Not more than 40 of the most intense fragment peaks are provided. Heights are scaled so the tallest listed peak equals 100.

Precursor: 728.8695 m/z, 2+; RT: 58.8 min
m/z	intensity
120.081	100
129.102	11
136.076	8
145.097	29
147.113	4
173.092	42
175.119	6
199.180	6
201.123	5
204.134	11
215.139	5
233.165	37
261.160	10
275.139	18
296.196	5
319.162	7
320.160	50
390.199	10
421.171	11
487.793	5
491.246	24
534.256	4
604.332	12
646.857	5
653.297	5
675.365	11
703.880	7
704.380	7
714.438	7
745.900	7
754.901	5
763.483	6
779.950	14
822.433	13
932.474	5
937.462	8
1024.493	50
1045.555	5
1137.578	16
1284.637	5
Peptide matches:
* TAFISDFAITADGK (prob. 99%)
Theoretical neutral mass: 1455.7246 Da | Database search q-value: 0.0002 | Source protein: Inter-alpha-trypsin inhibitor heavy chain H1 (ITIH1, A0ABI8AD18) | Protein positions: 93-106 | Taxon: Felis catus | Neutral mass: 1455.724 Da | Residues whose order the peaks leave open: T1-A2
Peak identities: 120.081 [immonium F]; 320.160 [b3]; 1024.493 [y10]; 173.092 [b2]; 233.165 [int(FI-28)]; 145.097 [a2]; 491.246 [y5]; 1137.578 [y11]; 822.433 [y8]; 604.332 [y6]; 129.102 [y1-18]; 204.134 [y2]; 421.171 [int(SDFA)]; 675.365 [y7]; 390.199 [y4]; 261.160 [int(FI)]; 937.462 [y9]; 319.162 [y3]; 201.123 [int(IS)]; 1284.637 [y12]; 215.139 [int(IT)]; 147.113 [y1]

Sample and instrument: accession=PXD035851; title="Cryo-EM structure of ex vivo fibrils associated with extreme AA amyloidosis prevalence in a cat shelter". Sample: Felis catus. Conditions of this sample: strain: domestic short hair; material: kidney; health: AA amyloidosis with renal failure; setting: animal shelter. Digestion enzyme: trypsin. Data were collected with HCD fragmentation on Q Exactive.